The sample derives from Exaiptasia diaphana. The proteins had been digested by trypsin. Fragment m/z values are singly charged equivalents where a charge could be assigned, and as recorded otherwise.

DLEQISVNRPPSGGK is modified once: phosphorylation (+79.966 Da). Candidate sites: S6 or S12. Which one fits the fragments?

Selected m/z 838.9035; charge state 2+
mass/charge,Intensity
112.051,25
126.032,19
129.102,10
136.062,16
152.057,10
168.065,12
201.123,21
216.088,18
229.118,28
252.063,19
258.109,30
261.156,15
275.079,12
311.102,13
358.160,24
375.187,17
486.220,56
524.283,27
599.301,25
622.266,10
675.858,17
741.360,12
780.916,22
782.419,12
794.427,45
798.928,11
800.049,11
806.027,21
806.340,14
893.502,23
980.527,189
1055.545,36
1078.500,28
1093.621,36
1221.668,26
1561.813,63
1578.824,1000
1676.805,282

With the modification on S12 there is a fit to y6 at 622.266 and b9 at 1055.545; with it on S6 there is not. DLEQISVNRPPS[+79.9663]GGK, with S12 as the site.

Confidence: 99%
Interpreted peaks: y1-H2O 129.102 | a2 201.123 | b2 229.118 | y3 261.156 | b3 358.160 | b4 486.220 | y6-H3PO4 524.283 | b5 599.301 | y6 622.266 | y13-H3PO4++ 675.858 | y8-H3PO4 794.427 | y9-H3PO4 893.502 | y10-H3PO4 980.527 | b9 1055.545 | y10 1078.500 | y11-H3PO4 1093.621 | y12-H3PO4 1221.668 | p 1676.805